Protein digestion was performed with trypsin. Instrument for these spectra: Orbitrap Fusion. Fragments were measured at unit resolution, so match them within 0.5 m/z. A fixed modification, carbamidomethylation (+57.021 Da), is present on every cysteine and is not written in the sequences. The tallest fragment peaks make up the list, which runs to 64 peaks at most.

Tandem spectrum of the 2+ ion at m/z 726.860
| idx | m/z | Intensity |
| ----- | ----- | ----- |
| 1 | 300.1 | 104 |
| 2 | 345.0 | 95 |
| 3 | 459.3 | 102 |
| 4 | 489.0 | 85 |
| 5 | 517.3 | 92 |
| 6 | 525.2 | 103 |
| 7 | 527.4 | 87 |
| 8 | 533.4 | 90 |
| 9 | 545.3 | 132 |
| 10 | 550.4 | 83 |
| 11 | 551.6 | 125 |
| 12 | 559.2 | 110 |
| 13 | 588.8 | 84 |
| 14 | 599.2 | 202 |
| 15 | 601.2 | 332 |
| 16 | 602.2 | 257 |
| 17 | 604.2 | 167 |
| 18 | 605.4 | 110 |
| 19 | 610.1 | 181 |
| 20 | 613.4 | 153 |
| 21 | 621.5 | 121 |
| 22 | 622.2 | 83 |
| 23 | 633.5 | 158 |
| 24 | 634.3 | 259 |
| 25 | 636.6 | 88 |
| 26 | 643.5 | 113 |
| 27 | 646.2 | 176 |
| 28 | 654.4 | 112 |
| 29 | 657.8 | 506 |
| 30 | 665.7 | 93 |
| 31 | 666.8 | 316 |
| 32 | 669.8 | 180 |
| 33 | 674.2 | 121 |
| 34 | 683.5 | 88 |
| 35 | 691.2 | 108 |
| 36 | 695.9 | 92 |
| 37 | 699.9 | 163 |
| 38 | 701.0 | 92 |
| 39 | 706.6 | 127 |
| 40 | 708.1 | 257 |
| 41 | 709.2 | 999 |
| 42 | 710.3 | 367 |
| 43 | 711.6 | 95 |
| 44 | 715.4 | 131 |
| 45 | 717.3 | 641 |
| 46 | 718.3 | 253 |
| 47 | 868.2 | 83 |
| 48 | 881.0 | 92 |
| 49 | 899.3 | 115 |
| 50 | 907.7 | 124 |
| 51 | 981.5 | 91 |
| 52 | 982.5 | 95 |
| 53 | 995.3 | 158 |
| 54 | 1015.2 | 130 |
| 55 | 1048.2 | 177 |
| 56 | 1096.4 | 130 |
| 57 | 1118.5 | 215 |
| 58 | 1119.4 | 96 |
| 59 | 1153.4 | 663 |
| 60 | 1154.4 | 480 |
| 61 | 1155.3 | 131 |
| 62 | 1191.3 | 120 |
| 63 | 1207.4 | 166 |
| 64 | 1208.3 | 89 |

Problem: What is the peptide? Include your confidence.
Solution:
1. DAIGDNDFFLVAR (very high)

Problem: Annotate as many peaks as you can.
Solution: 1153.4: y10, 1154.4: y10+i, 1207.4: b11, 995.3: b9, 1096.4: y9, 300.1: b3, 345.0: y3, 981.5: y8, 1208.3: b11+i

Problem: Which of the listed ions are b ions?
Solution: b3, b9 and b11.